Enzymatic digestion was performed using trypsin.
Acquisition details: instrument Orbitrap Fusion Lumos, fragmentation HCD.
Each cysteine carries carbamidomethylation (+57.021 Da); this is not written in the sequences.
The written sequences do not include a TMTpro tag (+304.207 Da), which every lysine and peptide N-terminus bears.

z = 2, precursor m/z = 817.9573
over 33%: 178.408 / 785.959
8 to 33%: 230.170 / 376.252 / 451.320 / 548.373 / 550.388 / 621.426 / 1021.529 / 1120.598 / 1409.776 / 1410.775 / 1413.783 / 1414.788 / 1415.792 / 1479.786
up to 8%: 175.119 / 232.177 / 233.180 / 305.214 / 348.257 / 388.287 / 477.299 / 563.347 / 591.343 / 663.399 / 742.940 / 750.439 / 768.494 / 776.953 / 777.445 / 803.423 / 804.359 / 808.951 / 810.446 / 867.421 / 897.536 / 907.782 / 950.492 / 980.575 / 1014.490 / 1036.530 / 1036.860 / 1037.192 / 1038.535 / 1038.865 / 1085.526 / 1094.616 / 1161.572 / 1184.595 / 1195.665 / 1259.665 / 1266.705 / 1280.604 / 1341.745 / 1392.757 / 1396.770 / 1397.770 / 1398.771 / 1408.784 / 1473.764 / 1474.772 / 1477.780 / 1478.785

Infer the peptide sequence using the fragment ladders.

Taking the precursor at m/z 817.9573 with its charge of 2+, we get a neutral mass of 1633.900 Da.

We read the y series from the C-terminus, starting from water plus a proton (19.018):
y1 451.320: +432.302 = K(+304.21)
y2 550.388: +99.068 = V
y3 621.426: +71.038 = A
y4 768.494: +147.068 = F
y5 897.536: +129.042 = E
y(n) 1259.665: +362.129 = a gap, left open
Gap from the last y ion to MH+: 375.24 = A with the terminal +304.21

b-ion series, N-terminus onward, starting at 1.007 (a proton):
b1 376.252: +375.245 = A with the terminal +304.21
b2 477.299: +101.047 = T
b3 591.343: +114.044 = N
b5 867.421: +276.078 = a gap that fits E + M(+15.99) (order open)
b6 1014.490: +147.069 = F
b7 1085.526: +71.036 = A
b8 1184.595: +99.069 = V
Delta mass, final b ion to full peptide (MH+ minus water): 432.30 = K(+304.21)

From b 591.343, y 897.536 and the neutral mass: 147.04 = M(+15.99)

Match = ATNM[Oxidation]EFAVK, mass (calc.) = 1633.899 Da.

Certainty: very high
Marked peaks: 305.21 (tag ion), 348.26 (a1), 376.25 (b1), 451.32 (y1), 477.30 (b2), 550.39 (y2), 563.35 (a3), 591.34 (b3), 621.43 (y3), 768.49 (y4), 785.96 (precursor-64^2+), 803.42 (b5-64), 808.95 (precursor-18^2+), 867.42 (b5), 897.54 (y5), 950.49 (b6-64), 980.58 (y6-64), 1014.49 (b6), 1021.53 (b7-64), 1085.53 (b7), 1094.62 (y7-64), 1120.60 (b8-64), 1184.60 (b8), 1195.67 (y8-64), 1259.67 (y8)